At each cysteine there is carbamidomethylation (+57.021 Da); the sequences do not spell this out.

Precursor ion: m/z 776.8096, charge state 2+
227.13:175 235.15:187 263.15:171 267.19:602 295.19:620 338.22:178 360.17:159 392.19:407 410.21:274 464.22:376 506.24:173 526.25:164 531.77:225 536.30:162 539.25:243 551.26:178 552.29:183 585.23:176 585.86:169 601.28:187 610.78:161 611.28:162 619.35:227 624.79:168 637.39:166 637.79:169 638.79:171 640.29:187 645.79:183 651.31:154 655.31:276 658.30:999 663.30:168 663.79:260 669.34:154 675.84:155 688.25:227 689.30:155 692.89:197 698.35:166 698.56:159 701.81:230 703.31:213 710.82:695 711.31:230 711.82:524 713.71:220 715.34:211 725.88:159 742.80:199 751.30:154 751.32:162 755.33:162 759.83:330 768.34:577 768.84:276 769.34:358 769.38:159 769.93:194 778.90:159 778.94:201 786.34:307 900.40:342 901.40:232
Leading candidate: FFDENNQGHMAEN
Probability: 99%
Chemical formula: C65H89N19O24S
Monoisotopic mass: 1551.6049 Da
Protein match: Uncharacterized protein ANR2 (ANR2, P36090)
Position in protein: 185-197
Species: Saccharomyces cerevisiae
Neutral mass: 1551.605 Da
Explained peaks: {"464.22": "y4", "601.28": "y5", "658.30": "y6", "786.34": "y7", "900.40": "y8", "703.31": "y12(2+)", "295.19": "b2", "410.21": "b3", "539.25": "b4", "710.82": "b12(2+)", "640.29": "y6-18", "392.19": "b3-18", "267.19": "a2", "901.40": "y8 isotope"}

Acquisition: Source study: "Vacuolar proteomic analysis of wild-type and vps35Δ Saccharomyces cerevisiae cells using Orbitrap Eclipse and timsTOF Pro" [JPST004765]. Species of origin: Saccharomyces cerevisiae. Vacuoles isolated from stationary-phase yeast cells; label-free LC-MS/MS acquired on Orbitrap Eclipse and timsTOF Pro for cross-validation. Sample details: strain: BY4741; material: isolated vacuoles; genotype: vps35 deletion; time: stationary phase. Protein digestion was performed with trypsin. Fragment m/z values are accurate only to about 0.5.